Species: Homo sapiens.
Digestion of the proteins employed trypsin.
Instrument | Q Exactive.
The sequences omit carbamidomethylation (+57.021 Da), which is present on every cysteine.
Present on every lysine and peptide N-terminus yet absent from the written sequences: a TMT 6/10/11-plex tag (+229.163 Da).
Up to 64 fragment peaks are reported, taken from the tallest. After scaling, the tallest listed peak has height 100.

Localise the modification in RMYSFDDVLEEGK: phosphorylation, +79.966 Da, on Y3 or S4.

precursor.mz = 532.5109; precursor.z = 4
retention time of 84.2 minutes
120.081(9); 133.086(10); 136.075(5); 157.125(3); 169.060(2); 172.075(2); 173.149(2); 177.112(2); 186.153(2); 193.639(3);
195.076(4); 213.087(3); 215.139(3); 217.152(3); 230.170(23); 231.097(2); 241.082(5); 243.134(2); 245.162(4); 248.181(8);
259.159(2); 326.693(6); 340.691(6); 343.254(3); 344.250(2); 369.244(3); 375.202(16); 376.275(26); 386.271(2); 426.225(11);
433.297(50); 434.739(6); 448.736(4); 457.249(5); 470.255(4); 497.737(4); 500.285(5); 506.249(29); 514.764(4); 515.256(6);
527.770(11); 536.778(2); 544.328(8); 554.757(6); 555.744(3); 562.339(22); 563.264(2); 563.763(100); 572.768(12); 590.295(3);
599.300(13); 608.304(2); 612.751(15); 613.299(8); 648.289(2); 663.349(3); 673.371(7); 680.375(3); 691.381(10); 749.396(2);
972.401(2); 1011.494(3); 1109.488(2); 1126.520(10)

Putting the modification on S4 matches b3++ at 340.691 and b3 at 680.375; putting it on Y3 does not. The modification is on S4: RMYS[Phospho]FDDVLEEGK.

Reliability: very high
Explained peaks:
563.76 b7-H3PO4++
433.30 y2
506.25 b6-H3PO4++
376.28 y1
230.17 whole tag
562.34 y3
375.20 b4-H3PO4++
612.75 b7++
691.38 y4
1126.52 b7-H3PO4
120.08 immonium F
544.33 y3-H2O
613.30 b8-H3PO4++
673.37 y4-H2O
340.69 b3++
500.29 b2-NH3
136.08 immonium Y
448.74 b5-H3PO4++
1011.49 b6-H3PO4
217.15 y2++
663.35 b3-NH3
193.64 b1++
680.38 b3
215.14 internal LE-CO
259.16 b2++
749.40 b4-H3PO4
386.27 b1
243.13 internal LE